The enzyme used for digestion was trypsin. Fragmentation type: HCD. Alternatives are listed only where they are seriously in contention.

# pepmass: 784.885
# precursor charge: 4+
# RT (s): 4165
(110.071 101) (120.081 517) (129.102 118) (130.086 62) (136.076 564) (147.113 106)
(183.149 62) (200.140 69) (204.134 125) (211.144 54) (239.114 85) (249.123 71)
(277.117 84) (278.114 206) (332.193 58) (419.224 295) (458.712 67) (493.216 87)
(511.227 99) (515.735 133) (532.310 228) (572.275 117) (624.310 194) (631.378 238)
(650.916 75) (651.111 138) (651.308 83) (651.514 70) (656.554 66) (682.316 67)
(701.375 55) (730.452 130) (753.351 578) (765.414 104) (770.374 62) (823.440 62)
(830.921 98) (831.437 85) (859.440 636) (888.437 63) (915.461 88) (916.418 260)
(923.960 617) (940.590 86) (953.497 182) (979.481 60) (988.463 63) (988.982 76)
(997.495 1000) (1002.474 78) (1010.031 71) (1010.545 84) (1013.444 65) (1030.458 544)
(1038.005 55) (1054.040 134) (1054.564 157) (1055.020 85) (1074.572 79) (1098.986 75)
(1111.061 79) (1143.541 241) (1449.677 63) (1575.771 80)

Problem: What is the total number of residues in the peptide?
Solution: 28 residues.

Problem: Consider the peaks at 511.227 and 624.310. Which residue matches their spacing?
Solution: The gap comes to 113.083. The residue that fits is leucine or isoleucine (L/I), residue mass 113.084.

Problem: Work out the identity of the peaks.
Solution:
* 147.113 = y1+ +K
* 204.134 = y2+ +G
* 332.193 = y3+ +Q
* 419.224 = y4+ +S
* 532.310 = y5+ +I
* 631.378 = y6+ +V
* 730.452 = y7+ +V
* 940.590 = y9+ +PL
* 765.414 = y14++
* 830.921 = y15++ +M
* 859.440 = y16++ +G
* 923.960 = y17++ +E
* 997.495 = y18++ +F
* 1054.040 = y19++ +I
* 1111.061 = y20++ +N
* 239.114 = b2+ +TH
* 511.227 = b5+ +NSA
* 624.310 = b6+ +L
* 753.351 = b7+ +E
* 916.418 = b8+ +Y
* 458.712 = b8++
* 1030.458 = b9+ +N
* 515.735 = b9++
* 1143.541 = b10+ +I
* 572.275 = b10++
* 1098.986 = b19++
* 129.102 = y1-H2O+
* 130.086 = y1-NH3+
* 988.982 = y18-NH3++
* 493.216 = b5-H2O+
* 183.149 = int PL-CO
* 211.144 = int PL
* 249.123 = int FE-CO
* 277.117 = int FE
* 278.114 = int YN
* 110.071 = imm. H
* 120.081 = imm. F
* 136.076 = imm. Y

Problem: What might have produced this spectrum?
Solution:
- THNSALEYNIFEGMEC(+57.02)RGSPLVVISQGK 99%

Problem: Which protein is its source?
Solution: Dihydropyrimidinase-related protein 2 (Dpysl2, O08553, Mus musculus), residues 424 to 451.

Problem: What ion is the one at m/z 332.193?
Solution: The peak at m/z 332.193 is assigned to y3+, which represents the last 3 residues (QGK), charge 1+.